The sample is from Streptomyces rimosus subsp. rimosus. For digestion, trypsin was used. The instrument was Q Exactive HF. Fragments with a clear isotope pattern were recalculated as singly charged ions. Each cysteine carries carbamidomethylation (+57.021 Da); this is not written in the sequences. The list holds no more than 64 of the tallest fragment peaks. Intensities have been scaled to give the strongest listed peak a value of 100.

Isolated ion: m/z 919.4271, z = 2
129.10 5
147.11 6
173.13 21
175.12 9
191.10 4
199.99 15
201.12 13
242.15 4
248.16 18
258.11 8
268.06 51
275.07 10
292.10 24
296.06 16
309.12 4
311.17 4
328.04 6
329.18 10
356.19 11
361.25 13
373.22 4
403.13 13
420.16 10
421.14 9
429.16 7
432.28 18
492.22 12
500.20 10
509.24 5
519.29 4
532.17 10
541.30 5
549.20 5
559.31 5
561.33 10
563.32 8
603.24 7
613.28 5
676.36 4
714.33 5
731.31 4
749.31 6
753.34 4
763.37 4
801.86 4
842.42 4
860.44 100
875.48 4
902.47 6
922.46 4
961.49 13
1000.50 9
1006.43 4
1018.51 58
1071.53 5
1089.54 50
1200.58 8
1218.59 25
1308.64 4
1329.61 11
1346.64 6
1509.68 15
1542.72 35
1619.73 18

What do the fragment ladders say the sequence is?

The 2+ precursor at m/z 919.4271 corresponds to a neutral mass of 1836.840 Da.

y ions in order from the C-terminus, measured from water plus a proton (19.018):
y1 147.11: +128.09 = K
y2 248.16: +101.05 = T
y3 361.25: +113.09 = L/I
y4 432.28: +71.03 = A
y5 561.33: +129.05 = E
y6 676.36: +115.03 = D
y8 860.44: +184.08 = perhaps P + S (order unknown)
y9 961.49: +101.05 = T
y10 1018.51: +57.02 = G
y11 1089.54: +71.03 = A
y12 1218.59: +129.05 = E
y13 1346.64: +128.05 = Q
y14 1509.68: +163.04 = M(+31.99)
Last y ion to MH+: 328.17 = a stretch of undetermined residues

b ions, from the N-terminus, starting at a proton (1.007):
b2 201.12: +200.11 = perhaps L/I + S, or T + V (order unknown)
b3 329.18: +128.06 = Q
b4 492.22: +163.04 = M(+31.99)
b6 749.31: +257.09 = perhaps C(+57.02) + P, or E + Q (order unknown)

These steps get as far as [gap 200.11]QM(+31.99)QEAGT[gap 184.08]DEALTK, leaving the gaps open. L stands for leucine or isoleucine, which have the same mass.

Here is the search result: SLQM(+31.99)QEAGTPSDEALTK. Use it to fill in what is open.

200.11: SL, 200.116 by calculation
184.08: PS, 184.085 by calculation
Peptide mass: 1836.841 Da (calculated).

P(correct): 0.90
Ion assignments:
129.10,y1-H2O
147.11,y1
173.13,a2
201.12,b2
242.15,int. LQ
248.16,y2
258.11,int. QE
292.10,int. QM(+31.99)
311.17,b3-H2O
329.18,b3
361.25,y3
403.13,int. M(+31.99)QE-H2O
420.16,int. QM(+31.99)Q
421.14,int. M(+31.99)QE
429.16,int. PSDE
432.28,y4
492.22,b4
500.20,int. PSDEA
549.20,int. QM(+31.99)QE
561.33,y5
603.24,b5-NH3
613.28,int. PSDEAL
676.36,y6
731.31,b6-H2O
749.31,b6
842.42,y8-H2O
860.44,y8
961.49,y9
1000.50,y10-H2O
1018.51,y10
1071.53,y11-H2O
1089.54,y11
1200.58,y12-H2O
1218.59,y12
1329.61,y13-NH3
1346.64,y13
1509.68,y14
1619.73,y15-H2O